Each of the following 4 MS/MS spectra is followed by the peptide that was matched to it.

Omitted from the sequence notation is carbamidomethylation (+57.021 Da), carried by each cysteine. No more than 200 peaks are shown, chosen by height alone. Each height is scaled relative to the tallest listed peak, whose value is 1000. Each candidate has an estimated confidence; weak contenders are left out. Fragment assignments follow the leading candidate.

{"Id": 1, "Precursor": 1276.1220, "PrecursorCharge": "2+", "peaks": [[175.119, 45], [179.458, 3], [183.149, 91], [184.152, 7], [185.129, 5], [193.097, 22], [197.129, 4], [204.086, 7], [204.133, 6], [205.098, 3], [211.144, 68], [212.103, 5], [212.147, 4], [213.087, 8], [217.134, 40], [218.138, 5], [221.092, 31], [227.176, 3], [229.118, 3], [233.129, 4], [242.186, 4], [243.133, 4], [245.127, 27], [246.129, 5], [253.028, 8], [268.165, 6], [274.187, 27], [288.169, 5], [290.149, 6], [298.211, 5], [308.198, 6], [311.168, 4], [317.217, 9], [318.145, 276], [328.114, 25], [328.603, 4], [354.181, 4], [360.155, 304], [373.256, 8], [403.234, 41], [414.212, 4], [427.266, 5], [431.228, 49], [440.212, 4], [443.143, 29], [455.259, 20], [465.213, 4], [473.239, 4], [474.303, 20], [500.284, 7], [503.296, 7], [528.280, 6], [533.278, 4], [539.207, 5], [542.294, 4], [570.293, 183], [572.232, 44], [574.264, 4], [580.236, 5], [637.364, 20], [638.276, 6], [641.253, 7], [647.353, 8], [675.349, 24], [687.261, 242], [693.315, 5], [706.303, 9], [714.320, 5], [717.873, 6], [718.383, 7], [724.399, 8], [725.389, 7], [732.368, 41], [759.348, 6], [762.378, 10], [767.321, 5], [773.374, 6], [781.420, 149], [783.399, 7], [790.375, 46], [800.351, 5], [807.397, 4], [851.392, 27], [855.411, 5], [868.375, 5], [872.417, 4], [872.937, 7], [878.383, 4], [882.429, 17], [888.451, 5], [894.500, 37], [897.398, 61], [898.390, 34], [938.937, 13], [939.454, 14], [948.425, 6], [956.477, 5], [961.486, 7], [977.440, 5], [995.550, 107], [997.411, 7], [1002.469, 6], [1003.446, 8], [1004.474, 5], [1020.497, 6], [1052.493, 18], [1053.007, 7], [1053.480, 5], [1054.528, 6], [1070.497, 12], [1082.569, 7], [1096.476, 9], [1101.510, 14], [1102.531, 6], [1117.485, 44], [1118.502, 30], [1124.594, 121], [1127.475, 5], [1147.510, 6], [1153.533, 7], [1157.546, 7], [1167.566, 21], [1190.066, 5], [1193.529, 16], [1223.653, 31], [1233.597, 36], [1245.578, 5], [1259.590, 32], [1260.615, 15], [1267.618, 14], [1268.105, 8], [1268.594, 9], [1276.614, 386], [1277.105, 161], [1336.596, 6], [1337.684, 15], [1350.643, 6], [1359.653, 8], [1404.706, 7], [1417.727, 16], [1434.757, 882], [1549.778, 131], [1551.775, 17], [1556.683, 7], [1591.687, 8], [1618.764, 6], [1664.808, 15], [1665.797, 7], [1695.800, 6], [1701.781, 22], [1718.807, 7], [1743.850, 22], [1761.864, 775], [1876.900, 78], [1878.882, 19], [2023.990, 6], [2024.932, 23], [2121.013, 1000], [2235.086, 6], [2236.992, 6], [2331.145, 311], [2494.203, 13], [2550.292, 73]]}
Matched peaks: y1 (175.12), y2 (274.19), y3 (373.26), y4 (474.30), y5 (637.36), y6 (724.40), y7 (781.42), y8 (894.50), y9 (995.55), y10 (1124.59), y11 (1223.65), y13 (1434.76), y14 (1549.78), y15 (1664.81), y16 (1761.86), y17 (1876.90), y19 (2121.01), y21 (2331.15), y22 (2494.20), b2 (221.09), b3 (318.15), b4 (431.23), b5 (528.28), b6 (675.35), b7 (790.38), b10 (1117.49), b14 (1556.68), y13-NH3 (1417.73), y16-H2O (1743.85), y19-NH3^2 (1052.49), a2 (193.10), a3 (290.15), a4 (403.23), a5 (500.28), a6 (647.35), a7 (762.38), int. PL-CO (183.15), int. PL (211.14), int. PN (212.10), int. DP (213.09), int. PF-CO (217.13), int. VE (229.12), int. PF (245.13), int. PLP (308.20), int. PNV (311.17), int. DPD (328.11), int. PFD (360.16), int. PNVE (440.21), int. DPDD (443.14), int. LPFD (473.24), int. PDDPN (539.21), int. PLPFD (570.29), int. PFDPD (572.23), int. PDDPNV (638.28), int. PFDPDD (687.26), int. PL-CO+i (184.15), int. PL+i (212.15), int. PF-CO+i (218.14), int. PF+i (246.13)
Peptide matches: {"GYPLPFDPDDPNVETIGSYTVVR": "99%"}

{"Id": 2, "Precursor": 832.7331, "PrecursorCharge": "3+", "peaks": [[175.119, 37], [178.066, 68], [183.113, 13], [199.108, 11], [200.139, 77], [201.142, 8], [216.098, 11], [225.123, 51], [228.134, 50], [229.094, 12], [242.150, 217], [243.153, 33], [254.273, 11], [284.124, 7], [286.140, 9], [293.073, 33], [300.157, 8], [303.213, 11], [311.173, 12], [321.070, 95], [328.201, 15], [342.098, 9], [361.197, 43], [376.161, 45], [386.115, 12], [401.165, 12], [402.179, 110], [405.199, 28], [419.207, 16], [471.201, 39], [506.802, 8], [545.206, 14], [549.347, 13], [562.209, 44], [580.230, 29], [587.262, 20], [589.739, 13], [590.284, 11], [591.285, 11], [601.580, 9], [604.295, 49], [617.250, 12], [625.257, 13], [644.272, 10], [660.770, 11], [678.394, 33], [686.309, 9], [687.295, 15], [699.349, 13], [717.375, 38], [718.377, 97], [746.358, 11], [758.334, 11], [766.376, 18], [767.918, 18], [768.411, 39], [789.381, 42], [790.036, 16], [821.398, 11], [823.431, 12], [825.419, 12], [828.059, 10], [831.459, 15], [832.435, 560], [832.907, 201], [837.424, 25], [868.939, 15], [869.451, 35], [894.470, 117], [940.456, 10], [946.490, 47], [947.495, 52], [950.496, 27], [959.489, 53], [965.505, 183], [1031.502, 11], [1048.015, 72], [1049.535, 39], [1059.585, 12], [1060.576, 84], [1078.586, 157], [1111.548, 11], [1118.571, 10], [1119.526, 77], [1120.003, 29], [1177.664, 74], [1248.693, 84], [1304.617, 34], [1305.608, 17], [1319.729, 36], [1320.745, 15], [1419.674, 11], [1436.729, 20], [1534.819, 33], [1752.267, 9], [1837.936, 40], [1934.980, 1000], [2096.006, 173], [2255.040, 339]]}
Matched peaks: y2 (303.21), y4 (549.35), y5 (678.39), y7 (894.47), y8 (965.51), y9 (1078.59), y10 (1177.66), y11 (1248.69), y12 (1319.73), y15 (1534.82), y15^2 (767.92), y16^2 (825.42), y17^2 (868.94), y18 (1837.94), y19 (1934.98), y20^2 (1048.02), y21 (2255.04), b2 (242.15), b3 (402.18), b4 (562.21), y8-H2O (947.50), y9-H2O (1060.58), y19-NH3^2 (959.49), y21-NH3^2 (1119.53), b2-NH3 (225.12), int. PT (199.11), int. GSA (216.10), int. PTS (286.14), int. CC-CO (293.07), int. CC (321.07), int. PTSD (401.17), b2+i (243.15)
Peptide matches: {"LQCCPTSDGSAAAVLASEEFVRK": "99%"}

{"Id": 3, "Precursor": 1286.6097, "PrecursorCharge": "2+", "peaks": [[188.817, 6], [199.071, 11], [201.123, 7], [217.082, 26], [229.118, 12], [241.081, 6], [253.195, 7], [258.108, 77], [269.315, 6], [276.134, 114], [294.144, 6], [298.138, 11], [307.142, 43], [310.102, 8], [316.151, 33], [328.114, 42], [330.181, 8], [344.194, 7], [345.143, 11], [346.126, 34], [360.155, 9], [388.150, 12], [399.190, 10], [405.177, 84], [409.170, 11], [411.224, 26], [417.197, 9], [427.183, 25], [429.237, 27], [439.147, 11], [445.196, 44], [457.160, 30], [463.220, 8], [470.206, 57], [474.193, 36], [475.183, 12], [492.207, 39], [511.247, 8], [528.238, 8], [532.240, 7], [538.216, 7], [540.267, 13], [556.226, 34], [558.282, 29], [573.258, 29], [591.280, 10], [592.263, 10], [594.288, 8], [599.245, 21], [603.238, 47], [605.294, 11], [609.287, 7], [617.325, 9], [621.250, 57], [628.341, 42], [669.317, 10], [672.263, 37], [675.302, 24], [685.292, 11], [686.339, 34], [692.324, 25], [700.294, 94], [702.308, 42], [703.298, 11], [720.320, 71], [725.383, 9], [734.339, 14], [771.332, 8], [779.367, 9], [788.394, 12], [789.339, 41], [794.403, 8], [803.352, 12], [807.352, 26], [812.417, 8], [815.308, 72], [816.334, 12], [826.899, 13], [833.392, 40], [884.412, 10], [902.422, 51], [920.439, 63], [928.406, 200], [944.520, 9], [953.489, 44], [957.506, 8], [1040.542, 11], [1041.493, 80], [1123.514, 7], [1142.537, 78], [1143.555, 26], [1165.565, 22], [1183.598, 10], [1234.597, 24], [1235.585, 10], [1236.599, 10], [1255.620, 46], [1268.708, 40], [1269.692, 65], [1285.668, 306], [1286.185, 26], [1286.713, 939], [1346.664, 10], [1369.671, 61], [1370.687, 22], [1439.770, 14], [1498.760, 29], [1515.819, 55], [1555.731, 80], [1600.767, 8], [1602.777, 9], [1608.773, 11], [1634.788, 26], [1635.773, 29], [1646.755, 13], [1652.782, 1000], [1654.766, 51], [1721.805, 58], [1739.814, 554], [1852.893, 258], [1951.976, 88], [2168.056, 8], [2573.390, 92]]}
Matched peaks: y2 (307.14), y3 (470.21), y4 (599.25), y5 (700.29), y7 (928.41), y8 (1041.49), y9 (1142.54), y10 (1255.62), y11 (1369.67), y13 (1555.73), y14 (1652.78), y14^2 (826.90), y15 (1739.81), y16 (1852.89), y17 (1951.98), y19 (2168.06), b2 (276.13), b3 (405.18), b4 (492.21), b5 (621.25), b6 (720.32), b8 (920.44), y14-H2O (1634.79), y14-NH3 (1635.77), y15-H2O (1721.81), b3-NH3 (388.15), b4-H2O (474.19), b4-NH3 (475.18), b5-H2O (603.24), b6-H2O (702.31), b6-NH3 (703.30), b8-H2O (902.42), a6 (692.32), int. ES-H2O (199.07), int. LS (201.12), int. ES (217.08), int. EV (229.12), int. QE (258.11), int. SEV-H2O (298.14), int. SEV (316.15), int. ESE-H2O (328.11), int. QES (345.14), int. ESE (346.13), int. SEVL (429.24), int. PGENL (511.25)
Peptide matches: {"FQESEVLSPGENLTILDTEYCK": "99%"}

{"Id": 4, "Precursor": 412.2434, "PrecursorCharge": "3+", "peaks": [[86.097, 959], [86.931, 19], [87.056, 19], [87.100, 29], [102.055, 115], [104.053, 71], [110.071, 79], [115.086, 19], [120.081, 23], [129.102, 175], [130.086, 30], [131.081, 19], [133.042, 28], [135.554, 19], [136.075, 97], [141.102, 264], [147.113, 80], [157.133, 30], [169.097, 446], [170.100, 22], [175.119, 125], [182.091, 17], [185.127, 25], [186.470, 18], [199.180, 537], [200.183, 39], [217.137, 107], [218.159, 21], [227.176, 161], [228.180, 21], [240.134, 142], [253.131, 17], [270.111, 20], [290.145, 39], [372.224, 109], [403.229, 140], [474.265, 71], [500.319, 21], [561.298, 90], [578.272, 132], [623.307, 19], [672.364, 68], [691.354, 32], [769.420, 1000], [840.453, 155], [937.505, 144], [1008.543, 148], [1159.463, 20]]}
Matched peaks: y1 (147.11), y3 (372.22), y4 (500.32), y6 (672.36), y7 (769.42), y8 (840.45), y9 (937.51), y10 (1008.54), b2 (227.18), y1-H2O (129.10), y1-NH3 (130.09), a2 (199.18), int. AP-CO (141.10), int. IA-CO (157.13), int. AP (169.10), int. IA (185.13), int. APA (240.13), Imm-L/I (86.10), Imm-L/I+i (87.10), int. AP+i (170.10), a2+i (200.18), b2+i (228.18)
Peptide matches: {"LIAPAPGDKPQK": "99%"}

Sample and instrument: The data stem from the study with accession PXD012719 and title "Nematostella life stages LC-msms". The sample derives from Nematostella vectensis. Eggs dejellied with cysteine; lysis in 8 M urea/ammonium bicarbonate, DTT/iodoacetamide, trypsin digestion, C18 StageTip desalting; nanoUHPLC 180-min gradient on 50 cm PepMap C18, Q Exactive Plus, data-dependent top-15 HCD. Digestion of the proteins employed trypsin. The software merged each recognised isotope cluster into one peak at charge 1.